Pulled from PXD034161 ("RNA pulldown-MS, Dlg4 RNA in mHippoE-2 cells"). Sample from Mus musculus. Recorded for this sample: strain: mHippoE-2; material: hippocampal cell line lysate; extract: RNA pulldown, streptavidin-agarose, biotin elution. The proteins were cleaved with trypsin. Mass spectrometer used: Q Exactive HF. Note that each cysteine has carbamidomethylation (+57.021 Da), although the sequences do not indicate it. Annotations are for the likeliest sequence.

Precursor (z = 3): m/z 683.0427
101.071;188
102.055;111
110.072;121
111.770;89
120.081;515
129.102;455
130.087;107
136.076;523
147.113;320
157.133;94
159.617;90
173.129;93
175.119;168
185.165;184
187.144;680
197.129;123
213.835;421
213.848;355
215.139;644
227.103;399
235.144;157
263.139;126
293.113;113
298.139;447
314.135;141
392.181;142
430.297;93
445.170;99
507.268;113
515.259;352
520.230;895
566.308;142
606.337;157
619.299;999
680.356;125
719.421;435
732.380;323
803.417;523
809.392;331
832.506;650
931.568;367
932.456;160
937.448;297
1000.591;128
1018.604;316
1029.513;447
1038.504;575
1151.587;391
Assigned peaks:
* 175.119 = y1 +R
* 520.230 = y5
* 619.299 = y6 +V
* 732.380 = y7 +L
* 803.417 = y8 +A
* 932.456 = y9 +E
* 1029.513 = y10 +P
* 515.259 = y10(2+)
* 507.268 = b5
* 606.337 = b6 +V
* 719.421 = b7 +L
* 832.506 = b8 +I
* 931.568 = b9 +V
* 1018.604 = b10 +S
* 1000.591 = b10-H2O
* 227.103 = int PE
* 298.139 = int PEA
* 314.135 = int SPE
* 101.071 = Q immonium
* 102.055 = E immonium
* 110.072 = H immonium
Leading candidate: AAQVHVLIVSPEALVGCGAR, probability 0.99
Modified residues: only the fixed ones; Monoisotopic mass: 2046.1044 Da; Error: +0.9 ppm; Explained intensity: 51%; Bonds covered: 12 of 19; Organism: Mus musculus; Precursor neutral mass: 2046.106 Da; Residues the ladder does not order: A1-H5, G16-A19
Likely also present: TLLTQENPFFR [z=2] - b2 215.139, y4 566.308, y5 680.356, y6 809.392, y7 937.448, y8 1038.504, y9 1151.587